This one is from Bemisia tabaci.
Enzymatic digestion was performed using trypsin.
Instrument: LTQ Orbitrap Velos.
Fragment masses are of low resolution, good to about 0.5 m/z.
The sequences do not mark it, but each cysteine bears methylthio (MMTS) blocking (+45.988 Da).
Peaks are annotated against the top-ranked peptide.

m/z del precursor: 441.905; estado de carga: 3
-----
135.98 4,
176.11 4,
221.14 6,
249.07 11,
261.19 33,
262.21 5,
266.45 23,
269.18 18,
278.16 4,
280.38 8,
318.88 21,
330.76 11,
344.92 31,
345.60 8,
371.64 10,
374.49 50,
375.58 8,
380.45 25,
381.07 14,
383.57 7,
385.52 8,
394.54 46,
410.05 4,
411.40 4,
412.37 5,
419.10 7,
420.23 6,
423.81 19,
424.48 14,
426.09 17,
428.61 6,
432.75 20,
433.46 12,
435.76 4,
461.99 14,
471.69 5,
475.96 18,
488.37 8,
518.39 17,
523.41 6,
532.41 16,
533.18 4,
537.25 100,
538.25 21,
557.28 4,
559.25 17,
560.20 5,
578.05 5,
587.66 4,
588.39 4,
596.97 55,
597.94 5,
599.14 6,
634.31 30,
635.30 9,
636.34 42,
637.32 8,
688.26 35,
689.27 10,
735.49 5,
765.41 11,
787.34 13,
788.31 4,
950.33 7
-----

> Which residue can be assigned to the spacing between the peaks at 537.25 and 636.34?
The spacing of 99.09 matches valine (V), whose residue mass is 99.07.

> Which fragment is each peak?
537.25 (y5+), 596.97 (y11++), 394.54 (b7++), 636.34 (y6+), 688.26 (b6+), 261.19 (y3+), 344.92 (b6++), 538.25 (y5+ M+1), 318.88 (y6++), 269.18 (y5++), 475.96 (b8++), 559.25 (b5+), 532.41 (b9++), 787.34 (b7+), 765.41 (y7+), 689.27 (b6+ M+1), 637.32 (y6+ M+1), 950.33 (b8+), 560.20 (b5+ M+1), 788.31 (b7+ M+1), 135.98 (imm(Y))

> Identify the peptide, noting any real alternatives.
{"MKEVAEVYLGGK": "99%"}

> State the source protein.
Heat shock protein 70 (BEMITA_LOCUS5933, A0A9P0A9T5), residues 128 to 139.

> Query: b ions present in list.
b5, b6, b7, b8 and b9.

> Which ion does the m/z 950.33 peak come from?
At m/z 950.33: b8+, corresponding to the first 8 residues (MKEVAEVY), charge 1+.